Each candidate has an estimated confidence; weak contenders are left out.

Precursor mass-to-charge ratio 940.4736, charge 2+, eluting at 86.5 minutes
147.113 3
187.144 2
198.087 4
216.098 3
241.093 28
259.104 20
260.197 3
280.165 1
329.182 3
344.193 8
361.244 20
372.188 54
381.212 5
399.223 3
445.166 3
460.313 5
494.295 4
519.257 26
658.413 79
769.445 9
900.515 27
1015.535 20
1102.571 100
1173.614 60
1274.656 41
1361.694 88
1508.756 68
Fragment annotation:
147.11	y1 +K
260.20	y2 +I
361.24	y3 +T
460.31	y4 +V
658.41	y6 +PT
900.52	y8 +NQ
1015.54	y9 +D
1102.57	y10 +S
1173.61	y11 +A
1274.66	y12 +T
1361.69	y13 +S
1508.76	y14 +F
259.10	b2 +[+43.0058]-SQ
372.19	b3 +I
519.26	b4 +F
769.45	y7-NH3
241.09	b2-H2O
344.19	a3
399.22	PTVT internal
445.17	SDNQ internal
Candidate peptides:
- [+43.0058]-SQIFSTASDNQPTVTIK (confidence 0.90)
Modifications: carbamylation on the N-terminus
Calculated mass: 1878.9323 Da
Precursor error: +0.2 ppm
Matched intensity: 97%
Backbone bonds with an ion: 13 of 16
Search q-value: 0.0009
From protein: Endoplasmic reticulum chaperone BiP (HSPA5, P11021)
Position in protein: 448-464
Species: Homo sapiens
Measured neutral mass: 1878.933 Da

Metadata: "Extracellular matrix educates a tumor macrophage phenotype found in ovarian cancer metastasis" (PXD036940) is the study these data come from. The sample was taken from Homo sapiens. Sample details: clinical group: ovarian cancer metastasis; extract: ECM enrichment, urea solubilization, trypsin digest. The protein sample was treated with trypsin for digestion. The measurements were made on Q Exactive.